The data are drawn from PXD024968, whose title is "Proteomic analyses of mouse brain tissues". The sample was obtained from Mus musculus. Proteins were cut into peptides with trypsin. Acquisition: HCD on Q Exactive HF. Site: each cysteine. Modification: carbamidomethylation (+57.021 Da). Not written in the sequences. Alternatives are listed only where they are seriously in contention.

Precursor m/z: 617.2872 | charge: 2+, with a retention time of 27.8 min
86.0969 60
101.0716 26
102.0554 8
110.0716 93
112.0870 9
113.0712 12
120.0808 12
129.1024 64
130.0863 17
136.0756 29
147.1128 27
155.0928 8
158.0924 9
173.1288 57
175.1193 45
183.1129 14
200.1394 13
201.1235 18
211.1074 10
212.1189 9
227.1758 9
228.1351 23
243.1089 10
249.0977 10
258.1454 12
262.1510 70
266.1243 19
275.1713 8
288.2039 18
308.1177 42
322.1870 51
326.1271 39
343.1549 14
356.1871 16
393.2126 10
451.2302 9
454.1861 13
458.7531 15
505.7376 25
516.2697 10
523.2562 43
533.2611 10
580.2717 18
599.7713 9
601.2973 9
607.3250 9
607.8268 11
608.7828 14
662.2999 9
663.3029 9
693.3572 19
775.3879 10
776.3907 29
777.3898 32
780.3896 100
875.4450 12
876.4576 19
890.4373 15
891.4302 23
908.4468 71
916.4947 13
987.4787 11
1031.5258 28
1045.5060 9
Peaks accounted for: 780.3896 = y6 | 110.0716 = imm H | 908.4468 = y7 | 86.0969 = imm L/I | 173.1288 = SI-CO internal | 322.1870 = y2 | 175.1193 = y1 | 523.2562 = y8 2+ | 308.1177 = b3-H2O | 326.1271 = b3 | 101.0716 = imm Q | 266.1243 = HQ internal | 693.3572 = y5 | 201.1235 = SI internal | 580.2717 = y4 | 890.4373 = y7-H2O | 183.1129 = SI-H2O internal | 454.1861 = b4 | 120.0808 = imm F | 158.0924 = y1-NH3 | 451.2302 = y3 | 1045.5060 = y8 | 112.0870 = imm R-NH3 | 102.0554 = imm E
Matches:
1. GMHQSIEEFR (prob. 0.99)
Precursor mass error: -0.8 ppm
Bonds covered: 8 of 9
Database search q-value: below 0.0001
Species: Mus musculus
Order taken from the database: G1-M2